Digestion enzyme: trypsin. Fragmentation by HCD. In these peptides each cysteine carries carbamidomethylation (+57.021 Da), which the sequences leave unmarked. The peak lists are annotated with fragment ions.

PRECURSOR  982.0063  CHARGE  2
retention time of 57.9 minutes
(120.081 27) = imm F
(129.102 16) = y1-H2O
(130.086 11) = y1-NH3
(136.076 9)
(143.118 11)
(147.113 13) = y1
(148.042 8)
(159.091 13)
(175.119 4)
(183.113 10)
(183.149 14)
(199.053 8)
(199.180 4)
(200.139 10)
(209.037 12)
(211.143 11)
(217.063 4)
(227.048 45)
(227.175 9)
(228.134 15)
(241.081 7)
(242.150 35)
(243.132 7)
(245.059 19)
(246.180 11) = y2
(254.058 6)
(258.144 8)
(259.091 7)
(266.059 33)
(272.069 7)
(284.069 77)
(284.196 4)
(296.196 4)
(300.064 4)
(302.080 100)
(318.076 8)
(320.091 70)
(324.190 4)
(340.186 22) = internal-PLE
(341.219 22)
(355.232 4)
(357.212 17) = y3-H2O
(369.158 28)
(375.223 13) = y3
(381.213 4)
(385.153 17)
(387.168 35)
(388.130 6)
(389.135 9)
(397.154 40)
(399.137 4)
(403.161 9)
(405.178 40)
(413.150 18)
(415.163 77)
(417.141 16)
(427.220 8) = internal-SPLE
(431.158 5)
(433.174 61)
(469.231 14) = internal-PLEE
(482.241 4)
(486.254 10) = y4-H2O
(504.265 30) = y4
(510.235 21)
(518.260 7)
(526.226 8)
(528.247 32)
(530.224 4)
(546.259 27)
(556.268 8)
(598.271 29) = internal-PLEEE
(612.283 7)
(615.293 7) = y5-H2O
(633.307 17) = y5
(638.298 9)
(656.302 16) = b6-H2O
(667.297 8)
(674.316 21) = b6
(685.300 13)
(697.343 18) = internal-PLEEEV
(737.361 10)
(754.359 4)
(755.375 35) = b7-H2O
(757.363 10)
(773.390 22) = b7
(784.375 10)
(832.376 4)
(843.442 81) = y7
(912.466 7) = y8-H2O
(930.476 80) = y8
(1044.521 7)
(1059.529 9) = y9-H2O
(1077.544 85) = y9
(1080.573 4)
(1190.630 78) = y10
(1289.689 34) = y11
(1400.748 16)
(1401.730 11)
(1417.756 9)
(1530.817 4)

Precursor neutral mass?
M = (m/z − 1.00728) × 2 = 1961.998 Da.

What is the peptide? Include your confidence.
CSALLQ[Deamidated]VIFSPLEEEVK
How sure: 99%

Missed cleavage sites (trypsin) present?
No.